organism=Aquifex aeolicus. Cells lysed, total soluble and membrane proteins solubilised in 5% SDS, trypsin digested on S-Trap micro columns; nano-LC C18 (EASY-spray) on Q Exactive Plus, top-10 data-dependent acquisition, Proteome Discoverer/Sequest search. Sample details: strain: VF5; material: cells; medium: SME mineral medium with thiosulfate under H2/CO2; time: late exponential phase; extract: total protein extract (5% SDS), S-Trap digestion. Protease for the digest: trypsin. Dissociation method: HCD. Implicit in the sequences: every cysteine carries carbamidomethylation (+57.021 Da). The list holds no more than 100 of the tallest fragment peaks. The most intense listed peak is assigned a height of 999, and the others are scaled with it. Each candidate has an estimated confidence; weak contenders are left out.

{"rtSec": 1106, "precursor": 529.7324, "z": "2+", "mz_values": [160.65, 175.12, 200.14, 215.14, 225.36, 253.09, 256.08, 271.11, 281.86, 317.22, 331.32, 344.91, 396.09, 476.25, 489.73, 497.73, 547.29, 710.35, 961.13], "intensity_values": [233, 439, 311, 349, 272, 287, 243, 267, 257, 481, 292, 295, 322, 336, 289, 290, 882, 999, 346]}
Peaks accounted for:
- 175.12: y1
- 476.25: y4
- 497.73: precursor-CH4SO++
- 547.29: y5
- 710.35: y6
Candidate: NSM[Oxidation]YATAER, probability 99%
Chemical formula: C42H67N13O17S; Theoretical neutral mass: 1057.4499 Da; Error: +0.4 ppm; Matched intensity: 41%; Bond coverage: 4 of 8; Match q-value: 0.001; Precursor neutral mass: 1057.450 Da